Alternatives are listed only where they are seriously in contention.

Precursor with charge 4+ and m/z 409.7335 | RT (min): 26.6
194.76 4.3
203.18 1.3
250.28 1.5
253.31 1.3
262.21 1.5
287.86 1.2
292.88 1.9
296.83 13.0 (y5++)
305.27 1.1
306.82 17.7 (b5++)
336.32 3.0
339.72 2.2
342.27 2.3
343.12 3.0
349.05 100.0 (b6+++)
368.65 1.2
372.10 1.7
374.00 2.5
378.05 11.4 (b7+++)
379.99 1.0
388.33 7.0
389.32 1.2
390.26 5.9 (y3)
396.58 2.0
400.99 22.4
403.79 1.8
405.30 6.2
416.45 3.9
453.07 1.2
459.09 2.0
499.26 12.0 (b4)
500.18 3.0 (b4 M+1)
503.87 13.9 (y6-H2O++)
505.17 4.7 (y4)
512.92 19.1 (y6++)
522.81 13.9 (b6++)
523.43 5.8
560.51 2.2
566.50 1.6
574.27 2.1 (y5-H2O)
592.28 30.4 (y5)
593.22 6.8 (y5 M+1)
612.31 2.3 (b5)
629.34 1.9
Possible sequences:
* RVDQLK(+304.21)SDQSR (confidence 99%)
Formula: C61[13C]7H119N21[15N]2O23 | Error: +1.5 ppm | Explained intensity: 74% | Protein: Keratin, type II cytoskeletal 1 (KRT1, P04264) | Residues: 241-251 | Order not fixed by the main ion series: R1-Q4, Q9-R11

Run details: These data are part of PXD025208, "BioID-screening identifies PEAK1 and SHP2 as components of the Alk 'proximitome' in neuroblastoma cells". The sample material stems from Homo sapiens. The sample: strain: neuroblastoma cell line expressing inducible ALK-BirA*; material: cells; extract: streptavidin pull-down of biotinylated proteins. Digested with trypsin. The mass spectrometer used was Orbitrap Fusion Lumos, with CID as the fragmentation method. Fragments were measured at unit resolution, so match them within 0.5 m/z.